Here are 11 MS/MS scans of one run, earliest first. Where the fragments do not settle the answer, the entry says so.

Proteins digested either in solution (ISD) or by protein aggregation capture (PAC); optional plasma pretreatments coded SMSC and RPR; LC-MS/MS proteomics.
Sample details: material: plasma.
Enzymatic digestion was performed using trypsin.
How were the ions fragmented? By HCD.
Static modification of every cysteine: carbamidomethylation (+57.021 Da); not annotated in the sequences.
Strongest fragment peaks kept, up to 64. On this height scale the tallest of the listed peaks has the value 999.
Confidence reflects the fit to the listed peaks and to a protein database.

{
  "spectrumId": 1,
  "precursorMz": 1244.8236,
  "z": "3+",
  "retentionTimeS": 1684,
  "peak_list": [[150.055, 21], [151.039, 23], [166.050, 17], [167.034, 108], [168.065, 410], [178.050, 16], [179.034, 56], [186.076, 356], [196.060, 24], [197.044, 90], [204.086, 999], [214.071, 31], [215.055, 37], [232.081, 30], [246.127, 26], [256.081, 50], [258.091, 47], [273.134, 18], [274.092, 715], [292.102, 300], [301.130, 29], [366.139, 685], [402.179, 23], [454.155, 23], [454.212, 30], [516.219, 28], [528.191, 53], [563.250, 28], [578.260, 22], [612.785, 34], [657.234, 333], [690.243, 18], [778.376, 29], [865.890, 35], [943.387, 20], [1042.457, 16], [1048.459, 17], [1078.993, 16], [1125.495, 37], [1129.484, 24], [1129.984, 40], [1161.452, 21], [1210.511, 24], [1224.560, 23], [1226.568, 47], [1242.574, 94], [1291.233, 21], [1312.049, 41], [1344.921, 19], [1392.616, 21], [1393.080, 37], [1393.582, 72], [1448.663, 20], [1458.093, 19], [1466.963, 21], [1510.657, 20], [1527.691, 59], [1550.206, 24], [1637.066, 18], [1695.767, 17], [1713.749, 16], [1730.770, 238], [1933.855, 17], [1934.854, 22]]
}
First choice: CIQAN[+2204.7724]YSLMENGK
Confidence: good, 90%
Elemental formula: C147H238N24O83S2; Precursor error: -2.5 ppm; Share of listed intensity explained: 76%; Order not fixed by the main ion series: C1-Q3, A4-Y6, S7-L8, M9-E10, N11-K13
Marked peaks: 578.260: y5+, 778.376: y7+ +SL, 402.179: b3+ +CIQ, 1210.511: b10+, 246.127: a2+, 168.065: HexNAc-2H2O oxonium, 186.076: HexNAc-H2O oxonium, 204.086: HexNAc oxonium, 274.092: NeuAc-H2O oxonium, 292.102: NeuAc oxonium, 366.139: HexHexNAc oxonium, 528.191: Hex2HexNAc oxonium, 657.234: HexHexNAcNeuAc oxonium, 865.890: Y1++, 1048.459: Y3++, 1129.484: Y4++, 1527.691: Y0+, 1730.770: Y1+, 1933.855: Y2+, 1129.984: Y4++ isotope, 1934.854: Y2+ isotope

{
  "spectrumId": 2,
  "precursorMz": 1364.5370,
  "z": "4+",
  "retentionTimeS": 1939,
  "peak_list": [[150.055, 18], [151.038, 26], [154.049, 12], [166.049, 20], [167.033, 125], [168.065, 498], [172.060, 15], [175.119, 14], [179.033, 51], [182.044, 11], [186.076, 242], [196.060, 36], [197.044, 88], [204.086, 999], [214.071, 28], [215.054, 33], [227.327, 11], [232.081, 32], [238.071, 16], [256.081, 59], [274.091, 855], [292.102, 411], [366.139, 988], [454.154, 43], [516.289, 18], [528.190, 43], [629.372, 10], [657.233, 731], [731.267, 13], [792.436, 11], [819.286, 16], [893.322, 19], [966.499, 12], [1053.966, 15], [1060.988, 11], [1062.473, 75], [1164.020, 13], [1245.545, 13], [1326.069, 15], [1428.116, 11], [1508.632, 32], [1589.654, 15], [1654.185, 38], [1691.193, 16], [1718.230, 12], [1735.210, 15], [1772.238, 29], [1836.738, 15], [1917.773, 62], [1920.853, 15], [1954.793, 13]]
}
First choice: QNQCFYNSSYLNVQR, glycosylated (about 3534 Da of glycan, composition uncertain)
Confidence: good, 90%
Marked peaks: 175.119: y1+ +R, 516.289: y4+ +NVQ, 629.372: y5+ +L, 792.436: y6+ +Y, 966.499: y8+ +SS, 168.065: HexNAc-2H2O oxonium, 186.076: HexNAc-H2O oxonium, 204.086: HexNAc oxonium, 274.091: NeuAc-H2O oxonium, 292.102: NeuAc oxonium, 366.139: HexHexNAc oxonium, 528.190: Hex2HexNAc oxonium, 657.233: HexHexNAcNeuAc oxonium, 1062.473: Y1++, 1164.020: Y2++, 1326.069: Y4++, 1920.853: Y0+

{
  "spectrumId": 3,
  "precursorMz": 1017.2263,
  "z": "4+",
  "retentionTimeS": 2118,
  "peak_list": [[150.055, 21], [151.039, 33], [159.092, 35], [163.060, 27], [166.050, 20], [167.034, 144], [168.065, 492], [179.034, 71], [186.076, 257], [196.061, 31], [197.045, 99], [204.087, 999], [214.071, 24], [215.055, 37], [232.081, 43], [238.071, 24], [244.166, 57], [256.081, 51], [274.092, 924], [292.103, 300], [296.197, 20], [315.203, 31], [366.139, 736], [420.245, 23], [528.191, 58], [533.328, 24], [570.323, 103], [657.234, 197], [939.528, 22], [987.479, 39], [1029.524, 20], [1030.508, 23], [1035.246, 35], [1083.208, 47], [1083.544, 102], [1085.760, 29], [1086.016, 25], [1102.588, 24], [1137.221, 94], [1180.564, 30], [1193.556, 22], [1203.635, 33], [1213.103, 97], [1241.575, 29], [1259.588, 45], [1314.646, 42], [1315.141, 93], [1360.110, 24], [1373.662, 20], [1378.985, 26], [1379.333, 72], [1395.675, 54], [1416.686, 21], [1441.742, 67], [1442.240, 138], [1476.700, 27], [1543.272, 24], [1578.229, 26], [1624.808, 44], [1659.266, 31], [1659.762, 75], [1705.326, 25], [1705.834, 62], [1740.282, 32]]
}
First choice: not identified

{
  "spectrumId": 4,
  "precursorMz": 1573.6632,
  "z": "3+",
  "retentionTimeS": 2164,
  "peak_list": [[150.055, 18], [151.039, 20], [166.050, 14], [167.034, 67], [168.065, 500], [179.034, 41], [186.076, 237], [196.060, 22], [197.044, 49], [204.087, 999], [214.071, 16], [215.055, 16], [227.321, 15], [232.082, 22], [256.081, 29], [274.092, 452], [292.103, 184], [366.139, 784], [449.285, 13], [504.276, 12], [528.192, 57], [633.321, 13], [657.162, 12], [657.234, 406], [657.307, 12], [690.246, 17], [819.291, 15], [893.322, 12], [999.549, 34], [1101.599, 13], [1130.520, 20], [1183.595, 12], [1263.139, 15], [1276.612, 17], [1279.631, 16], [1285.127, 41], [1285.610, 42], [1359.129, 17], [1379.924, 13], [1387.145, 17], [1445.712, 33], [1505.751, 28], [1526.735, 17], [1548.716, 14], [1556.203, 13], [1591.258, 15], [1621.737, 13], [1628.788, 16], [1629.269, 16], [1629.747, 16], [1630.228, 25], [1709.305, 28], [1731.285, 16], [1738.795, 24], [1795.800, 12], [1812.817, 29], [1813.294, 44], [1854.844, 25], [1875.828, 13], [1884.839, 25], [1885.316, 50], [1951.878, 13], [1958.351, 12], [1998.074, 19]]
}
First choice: unidentified

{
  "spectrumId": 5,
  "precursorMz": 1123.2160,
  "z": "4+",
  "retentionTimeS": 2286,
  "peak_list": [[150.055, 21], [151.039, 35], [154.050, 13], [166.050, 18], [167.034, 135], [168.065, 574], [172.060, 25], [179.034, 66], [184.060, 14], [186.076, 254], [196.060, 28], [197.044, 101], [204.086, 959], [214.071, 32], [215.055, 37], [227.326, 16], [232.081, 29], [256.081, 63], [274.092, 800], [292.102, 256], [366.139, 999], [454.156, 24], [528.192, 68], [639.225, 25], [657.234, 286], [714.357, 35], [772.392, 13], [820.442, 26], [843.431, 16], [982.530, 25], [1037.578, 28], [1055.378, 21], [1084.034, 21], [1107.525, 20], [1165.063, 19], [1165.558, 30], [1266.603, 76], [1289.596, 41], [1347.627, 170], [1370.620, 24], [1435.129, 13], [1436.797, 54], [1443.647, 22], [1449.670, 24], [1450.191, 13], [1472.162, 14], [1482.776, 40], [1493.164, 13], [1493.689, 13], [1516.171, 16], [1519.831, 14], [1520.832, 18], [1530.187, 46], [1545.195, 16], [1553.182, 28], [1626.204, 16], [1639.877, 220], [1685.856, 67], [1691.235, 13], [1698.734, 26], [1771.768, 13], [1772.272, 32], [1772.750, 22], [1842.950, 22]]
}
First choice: no peptide assigned

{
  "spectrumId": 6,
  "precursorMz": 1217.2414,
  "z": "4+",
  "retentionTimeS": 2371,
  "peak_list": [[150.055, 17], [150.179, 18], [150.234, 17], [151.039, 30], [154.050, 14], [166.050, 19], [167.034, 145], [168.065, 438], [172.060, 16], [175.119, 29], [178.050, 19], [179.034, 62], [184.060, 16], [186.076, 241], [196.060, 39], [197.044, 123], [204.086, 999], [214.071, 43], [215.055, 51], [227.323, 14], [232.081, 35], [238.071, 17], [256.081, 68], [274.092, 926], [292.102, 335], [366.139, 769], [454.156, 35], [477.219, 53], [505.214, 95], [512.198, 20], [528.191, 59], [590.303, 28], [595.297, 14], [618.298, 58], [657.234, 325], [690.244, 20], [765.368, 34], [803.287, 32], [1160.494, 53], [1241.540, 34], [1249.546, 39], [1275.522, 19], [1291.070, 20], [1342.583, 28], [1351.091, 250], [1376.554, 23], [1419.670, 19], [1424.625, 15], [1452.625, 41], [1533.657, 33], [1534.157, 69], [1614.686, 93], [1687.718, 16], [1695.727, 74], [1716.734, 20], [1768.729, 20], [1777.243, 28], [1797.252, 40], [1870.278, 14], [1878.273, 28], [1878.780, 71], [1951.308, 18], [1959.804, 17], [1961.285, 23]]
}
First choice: no peptide assigned

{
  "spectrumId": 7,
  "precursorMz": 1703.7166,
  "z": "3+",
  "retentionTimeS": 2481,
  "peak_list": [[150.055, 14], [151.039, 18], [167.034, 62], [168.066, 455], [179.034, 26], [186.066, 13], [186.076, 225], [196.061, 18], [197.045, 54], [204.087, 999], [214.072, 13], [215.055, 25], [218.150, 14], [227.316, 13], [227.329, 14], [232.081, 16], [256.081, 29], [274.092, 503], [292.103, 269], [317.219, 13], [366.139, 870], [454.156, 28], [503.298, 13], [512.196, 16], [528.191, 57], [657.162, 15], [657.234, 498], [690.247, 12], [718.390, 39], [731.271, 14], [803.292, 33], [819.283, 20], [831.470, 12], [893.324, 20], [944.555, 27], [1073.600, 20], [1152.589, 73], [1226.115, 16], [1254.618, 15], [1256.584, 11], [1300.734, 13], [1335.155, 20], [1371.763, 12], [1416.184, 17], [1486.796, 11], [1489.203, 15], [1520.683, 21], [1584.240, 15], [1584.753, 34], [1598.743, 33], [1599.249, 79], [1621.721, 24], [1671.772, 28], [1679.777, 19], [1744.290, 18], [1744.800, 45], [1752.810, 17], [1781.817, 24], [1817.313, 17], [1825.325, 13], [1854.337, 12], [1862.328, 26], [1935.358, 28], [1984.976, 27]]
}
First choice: VLSN[+3007.0580]NSDANLELINTWVAK as its M+1 isotope
Confidence: good, 90%
Elemental formula: C207H335N33O114; Share of listed intensity explained: 81%; Order not fixed by the main ion series: V1-S6, N9-L10, N14-T15, A18-K19
Marked peaks: 218.150: y2+ +AK, 317.219: y3+ +V, 503.298: y4+ +W, 718.390: y6+ +NT, 831.470: y7+ +I, 944.555: y8+ +L, 1073.600: y9+ +E, 1300.734: y11+ +NL, 1371.763: y12+ +A, 1486.796: y13+ +D, 168.066: HexNAc-2H2O oxonium, 186.076: HexNAc-H2O oxonium, 204.087: HexNAc oxonium, 274.092: NeuAc-H2O oxonium, 292.103: NeuAc oxonium, 366.139: HexHexNAc oxonium, 512.196: HexHexNAcFuc oxonium, 528.191: Hex2HexNAc oxonium, 657.234: HexHexNAcNeuAc oxonium, 1152.589: Y1++, 1335.155: Y3++, 1416.184: Y4++

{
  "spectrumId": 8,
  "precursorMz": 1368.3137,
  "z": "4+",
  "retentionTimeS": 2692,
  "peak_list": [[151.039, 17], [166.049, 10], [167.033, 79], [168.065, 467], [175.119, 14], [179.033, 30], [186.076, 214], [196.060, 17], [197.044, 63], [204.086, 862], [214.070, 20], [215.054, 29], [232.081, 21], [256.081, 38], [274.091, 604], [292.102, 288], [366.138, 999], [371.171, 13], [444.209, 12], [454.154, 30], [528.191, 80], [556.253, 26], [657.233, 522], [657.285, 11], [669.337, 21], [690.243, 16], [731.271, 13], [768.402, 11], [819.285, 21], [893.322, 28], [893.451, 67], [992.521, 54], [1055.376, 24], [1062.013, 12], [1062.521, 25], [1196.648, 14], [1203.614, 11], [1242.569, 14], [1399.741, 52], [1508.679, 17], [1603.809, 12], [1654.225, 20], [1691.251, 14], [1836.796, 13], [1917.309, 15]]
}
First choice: not identified

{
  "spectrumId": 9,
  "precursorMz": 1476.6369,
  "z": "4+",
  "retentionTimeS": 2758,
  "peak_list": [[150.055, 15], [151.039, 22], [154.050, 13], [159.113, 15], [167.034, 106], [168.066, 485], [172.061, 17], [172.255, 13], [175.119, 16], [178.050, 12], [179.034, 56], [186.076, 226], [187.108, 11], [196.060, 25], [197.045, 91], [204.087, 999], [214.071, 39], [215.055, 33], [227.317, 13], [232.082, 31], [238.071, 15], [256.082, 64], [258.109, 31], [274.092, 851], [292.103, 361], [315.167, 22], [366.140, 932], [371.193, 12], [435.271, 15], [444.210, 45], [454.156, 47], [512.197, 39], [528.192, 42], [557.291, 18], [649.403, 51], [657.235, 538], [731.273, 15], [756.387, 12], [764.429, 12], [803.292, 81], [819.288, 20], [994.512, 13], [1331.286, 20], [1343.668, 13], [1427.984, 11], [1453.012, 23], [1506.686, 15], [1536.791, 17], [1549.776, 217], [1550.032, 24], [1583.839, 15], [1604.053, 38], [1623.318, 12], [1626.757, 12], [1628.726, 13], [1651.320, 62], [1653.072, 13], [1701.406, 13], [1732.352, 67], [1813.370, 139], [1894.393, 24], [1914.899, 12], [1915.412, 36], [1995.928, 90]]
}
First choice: SVQEIQATFFYFTPN[+3007.0580]KTEDTIFLR as its M+1 isotope
Confidence: good, 90%
Elemental formula: C250H385N39O123; Share of listed intensity explained: 83%; Order not fixed by the main ion series: S1-V2, Q6-A7, T8-K16, T17-E18, T20-I21, F22-L23
Marked peaks: 175.119: y1+ +R, 435.271: y3+ +FL, 649.403: y5+ +TI, 764.429: y6+ +D, 994.512: y8+ +TE, 187.108: b2+ +SV, 315.167: b3+ +Q, 444.210: b4+ +E, 557.291: b5+ +I, 756.387: b7+ +QA, 159.113: a2+, 168.066: HexNAc-2H2O oxonium, 186.076: HexNAc-H2O oxonium, 204.087: HexNAc oxonium, 274.092: NeuAc-H2O oxonium, 292.103: NeuAc oxonium, 366.140: HexHexNAc oxonium, 512.197: HexHexNAcFuc oxonium, 528.192: Hex2HexNAc oxonium, 657.235: HexHexNAcNeuAc oxonium, 1549.776: Y1++, 1651.320: Y2++, 1732.352: Y3++, 1813.370: Y4++, 1894.393: Y5++, 258.109: internal QE, 371.193: internal QEI

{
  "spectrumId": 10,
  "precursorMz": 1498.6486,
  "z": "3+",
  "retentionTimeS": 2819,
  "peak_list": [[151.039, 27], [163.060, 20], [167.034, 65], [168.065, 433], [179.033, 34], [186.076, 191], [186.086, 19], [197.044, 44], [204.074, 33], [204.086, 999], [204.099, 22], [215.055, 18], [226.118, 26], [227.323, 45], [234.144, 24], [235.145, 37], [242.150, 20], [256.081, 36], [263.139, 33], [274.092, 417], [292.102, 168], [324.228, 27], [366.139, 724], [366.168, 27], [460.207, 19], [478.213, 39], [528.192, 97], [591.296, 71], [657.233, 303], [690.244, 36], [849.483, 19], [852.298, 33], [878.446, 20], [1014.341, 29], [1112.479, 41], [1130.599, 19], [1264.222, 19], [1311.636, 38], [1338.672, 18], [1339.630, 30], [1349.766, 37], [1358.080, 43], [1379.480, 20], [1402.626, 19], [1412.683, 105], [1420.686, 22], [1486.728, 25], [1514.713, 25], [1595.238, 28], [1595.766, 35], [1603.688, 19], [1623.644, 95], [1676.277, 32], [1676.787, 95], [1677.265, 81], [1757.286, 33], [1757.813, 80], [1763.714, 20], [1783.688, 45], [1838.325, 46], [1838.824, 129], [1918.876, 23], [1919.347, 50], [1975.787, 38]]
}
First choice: VYLQGLIDCYLFGN[+1872.6505]SSTVLEDSK
Confidence: good, 90%
Elemental formula: C188H297N31O92S; Precursor error: +0.1 ppm; Share of listed intensity explained: 72%; Order not fixed by the main ion series: V1-Y2, L3-L11, F12-S15, S16-V18, E20-D21, S22-K23
Marked peaks: 234.144: y2+ +SK, 478.213: y4+ +ED, 591.296: y5+ +L, 878.446: y8+ +STV, 263.139: b2+ +VY, 1338.672: b11+, 460.207: y4-H2O+, 235.145: a2+, 168.065: HexNAc-2H2O oxonium, 186.076: HexNAc-H2O oxonium, 204.086: HexNAc oxonium, 274.092: NeuAc-H2O oxonium, 292.102: NeuAc oxonium, 366.139: HexHexNAc oxonium, 528.192: Hex2HexNAc oxonium, 657.233: HexHexNAcNeuAc oxonium, 1412.683: Y1++, 1595.238: Y3++, 1676.277: Y4++, 1757.286: Y5++, 186.086: internal QG, 242.150: internal LQ, 1676.787: Y4++ isotope

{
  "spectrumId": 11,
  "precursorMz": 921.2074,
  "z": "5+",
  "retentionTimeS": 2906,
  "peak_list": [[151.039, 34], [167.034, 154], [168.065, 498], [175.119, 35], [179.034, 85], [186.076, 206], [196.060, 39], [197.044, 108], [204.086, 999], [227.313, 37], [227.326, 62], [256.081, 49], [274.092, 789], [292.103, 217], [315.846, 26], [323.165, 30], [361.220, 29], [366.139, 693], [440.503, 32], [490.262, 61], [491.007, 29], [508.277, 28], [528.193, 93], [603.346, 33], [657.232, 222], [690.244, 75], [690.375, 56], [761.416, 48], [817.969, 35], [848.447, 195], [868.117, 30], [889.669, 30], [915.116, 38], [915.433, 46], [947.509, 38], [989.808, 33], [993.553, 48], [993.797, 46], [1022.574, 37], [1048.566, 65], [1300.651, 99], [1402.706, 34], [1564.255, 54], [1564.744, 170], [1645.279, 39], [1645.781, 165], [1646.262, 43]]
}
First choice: GCVLLSYLN[+2204.7724]ETVTVSASLESVR
Confidence: good, 90%
Elemental formula: C187H309N33O97S; Precursor error: +0.5 ppm; Share of listed intensity explained: 77%; Order not fixed by the main ion series: G1-V12, S20-V21
Marked peaks: 175.119: y1+ +R, 361.220: y3+ +SV, 490.262: y4+ +E, 603.346: y5+ +L, 690.375: y6+ +S, 761.416: y7+ +A, 848.447: y8+ +S, 947.509: y9+ +V, 1048.566: y10+ +T, 168.065: HexNAc-2H2O oxonium, 186.076: HexNAc-H2O oxonium, 204.086: HexNAc oxonium, 274.092: NeuAc-H2O oxonium, 292.103: NeuAc oxonium, 366.139: HexHexNAc oxonium, 528.193: Hex2HexNAc oxonium, 657.232: HexHexNAcNeuAc oxonium, 1300.651: Y1++, 1564.255: Y4++, 1645.279: Y5++, 1564.744: Y4++ isotope